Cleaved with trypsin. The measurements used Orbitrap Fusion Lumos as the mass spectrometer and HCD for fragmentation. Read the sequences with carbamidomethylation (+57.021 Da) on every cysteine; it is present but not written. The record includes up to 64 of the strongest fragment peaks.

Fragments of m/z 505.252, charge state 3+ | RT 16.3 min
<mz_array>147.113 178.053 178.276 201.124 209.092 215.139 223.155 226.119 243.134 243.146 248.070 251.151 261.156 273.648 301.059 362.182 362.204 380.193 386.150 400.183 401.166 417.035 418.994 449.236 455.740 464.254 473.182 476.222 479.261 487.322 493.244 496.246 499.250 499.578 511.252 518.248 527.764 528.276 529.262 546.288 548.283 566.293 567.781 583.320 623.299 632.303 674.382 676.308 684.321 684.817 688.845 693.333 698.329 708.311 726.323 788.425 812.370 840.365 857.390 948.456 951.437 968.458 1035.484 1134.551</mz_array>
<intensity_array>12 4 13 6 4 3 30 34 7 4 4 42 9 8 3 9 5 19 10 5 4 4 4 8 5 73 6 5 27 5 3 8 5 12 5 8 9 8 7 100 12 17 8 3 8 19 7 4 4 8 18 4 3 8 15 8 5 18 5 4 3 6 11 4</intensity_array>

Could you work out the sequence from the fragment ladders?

The neutral mass of the precursor (m/z 505.252, 3+) is 1512.734 Da.

y ions: C-terminus first, starting mass water plus a proton (19.018):
y1 147.113: +128.095 = K
y2 261.156: +114.043 = N
y3 362.204: +101.048 = T
y4 449.236: +87.032 = S
y5 546.288: +97.052 = P
y6 674.382: +128.094 = K
y7 788.425: +114.043 = N
y8 948.456: +160.031 = C(+57.02)
y9 1035.484: +87.028 = S
y10 1134.551: +99.067 = V
Mass difference, last y ion to MH+: 379.19 = a gap (residues unknown)

b ladder (N-terminus first), start = proton (1.007):
b2 251.151: +250.144 = a mass that would fit H + L/I
b3 380.193: +129.042 = E
b4 479.261: +99.068 = V
b5 566.293: +87.032 = S
b6 726.323: +160.030 = C(+57.02)
b7 840.365: +114.042 = N
b8 968.458: +128.093 = K

From these steps alone: <gap 250.144>EVSCNKPSTNK.

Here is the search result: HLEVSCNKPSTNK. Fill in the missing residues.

250.144 = HL (calculated 250.143)
Total: 1512.735 Da calculated, 1512.734 Da from the precursor.

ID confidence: almost certain
Peak labels: 147.113 -> y1, 215.139 -> internal LE-CO, 223.155 -> a2, 243.134 -> internal LE, 243.146 -> y2-H2O, 248.070 -> internal SC, 251.151 -> b2, 261.156 -> y2, 273.648 -> y5^2, 362.182 -> b3-H2O, 362.204 -> y3, 380.193 -> b3, 400.183 -> internal PSTN, 449.236 -> y4, 476.222 -> b8-NH3^2, 479.261 -> b4, 499.250 -> precursor-H2O^3, 499.578 -> precursor-NH3^3, 518.248 -> y9^2, 528.276 -> y5-H2O, 529.262 -> y5-NH3, 546.288 -> y5, 548.283 -> b5-H2O, 566.293 -> b5, 567.781 -> y10^2, 623.299 -> y11-H2O^2, 632.303 -> y11^2, 674.382 -> y6, 684.321 -> b12^2, 688.845 -> y12^2, 698.329 -> a6, 708.311 -> b6-H2O, 726.323 -> b6, 788.425 -> y7, 812.370 -> a7, 840.365 -> b7, 948.456 -> y8, 951.437 -> b8-NH3, 968.458 -> b8, 1035.484 -> y9, 1134.551 -> y10